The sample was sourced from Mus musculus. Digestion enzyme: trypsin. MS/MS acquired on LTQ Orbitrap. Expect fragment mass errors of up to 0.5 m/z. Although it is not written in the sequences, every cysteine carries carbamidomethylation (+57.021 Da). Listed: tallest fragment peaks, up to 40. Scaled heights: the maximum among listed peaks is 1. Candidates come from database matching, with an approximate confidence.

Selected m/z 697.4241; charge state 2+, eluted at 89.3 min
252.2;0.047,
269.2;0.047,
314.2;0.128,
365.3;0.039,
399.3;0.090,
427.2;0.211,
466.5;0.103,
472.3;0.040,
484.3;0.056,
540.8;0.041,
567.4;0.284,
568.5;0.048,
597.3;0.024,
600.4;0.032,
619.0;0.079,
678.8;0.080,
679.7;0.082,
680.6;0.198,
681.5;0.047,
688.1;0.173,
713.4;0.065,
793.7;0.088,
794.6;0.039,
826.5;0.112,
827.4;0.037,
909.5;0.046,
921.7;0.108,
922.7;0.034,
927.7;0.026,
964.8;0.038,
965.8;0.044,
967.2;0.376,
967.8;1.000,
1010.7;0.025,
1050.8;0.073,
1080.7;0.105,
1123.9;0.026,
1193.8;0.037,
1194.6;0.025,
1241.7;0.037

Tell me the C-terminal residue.
Residue: lysine (K).

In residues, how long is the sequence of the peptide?
It contains 12 residues.

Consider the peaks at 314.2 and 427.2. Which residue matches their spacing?
That is a gap of 113.0, so it matches leucine or isoleucine (L/I) (residue mass 113.1).

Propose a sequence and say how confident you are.
SLLIPYLDNLVK(+6)
Confidence: secure
Next best: -

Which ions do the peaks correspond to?
y2	252.2
y3	365.3
y8	967.8
y8(2+)	484.3
y9	1080.7
y9(2+)	540.8
y10	1193.8
y10(2+)	597.3
b3	314.2
b4	427.2
b11	1241.7
a4	399.3
y10 isotope	1194.6

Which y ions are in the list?
y2, y3, y8, y9 and y10.